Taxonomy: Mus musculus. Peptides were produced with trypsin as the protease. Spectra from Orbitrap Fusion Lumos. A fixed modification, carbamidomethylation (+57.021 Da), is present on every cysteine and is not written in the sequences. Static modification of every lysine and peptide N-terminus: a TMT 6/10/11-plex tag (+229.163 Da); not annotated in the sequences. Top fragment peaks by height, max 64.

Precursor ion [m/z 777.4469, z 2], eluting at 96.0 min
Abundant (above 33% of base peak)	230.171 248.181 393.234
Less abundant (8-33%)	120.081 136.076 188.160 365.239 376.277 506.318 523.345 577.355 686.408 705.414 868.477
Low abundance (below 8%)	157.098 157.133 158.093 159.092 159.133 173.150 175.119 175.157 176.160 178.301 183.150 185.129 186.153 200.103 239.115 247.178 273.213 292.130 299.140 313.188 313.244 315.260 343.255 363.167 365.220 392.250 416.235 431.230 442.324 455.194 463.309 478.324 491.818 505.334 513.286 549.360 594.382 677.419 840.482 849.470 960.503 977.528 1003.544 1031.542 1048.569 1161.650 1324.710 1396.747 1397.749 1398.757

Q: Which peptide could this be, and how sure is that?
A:
1) YLAQYYFK (prob. 0.99)

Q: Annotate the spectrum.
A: Imm-F = 120.081 | Imm-Y = 136.076 | internal-LA-CO = 157.133 | internal-LA = 185.129 | internal-AQ = 200.103 | intact tag = 230.171 | internal-QY = 292.130 | internal-LAQ = 313.188 | internal-AQY = 363.167 | a1 = 365.239 | y1 = 376.277 | b1 = 393.234 | internal-QYY = 455.194 | a2 = 478.324 | y2-H2O = 505.334 | b2 = 506.318 | y2 = 523.345 | a3 = 549.360 | b3 = 577.355 | a4 = 677.419 | y3 = 686.408 | b4 = 705.414 | a5 = 840.482 | y4 = 849.470 | b5 = 868.477 | y5-NH3 = 960.503 | y5 = 977.528 | a6 = 1003.544 | b6 = 1031.542 | y6 = 1048.569 | y7 = 1161.650

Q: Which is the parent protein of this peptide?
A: Cell division cycle protein 23 homolog (Cdc23, Q8BGZ4), residues 515 to 522.

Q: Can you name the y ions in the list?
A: y1, y2, y3, y4, y5, y6 and y7.

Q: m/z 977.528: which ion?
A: The ion at m/z 977.528 is y5, corresponding to the last 5 residues (QYYFK), charge 1+.

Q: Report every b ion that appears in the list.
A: b1, b2, b3, b4, b5 and b6.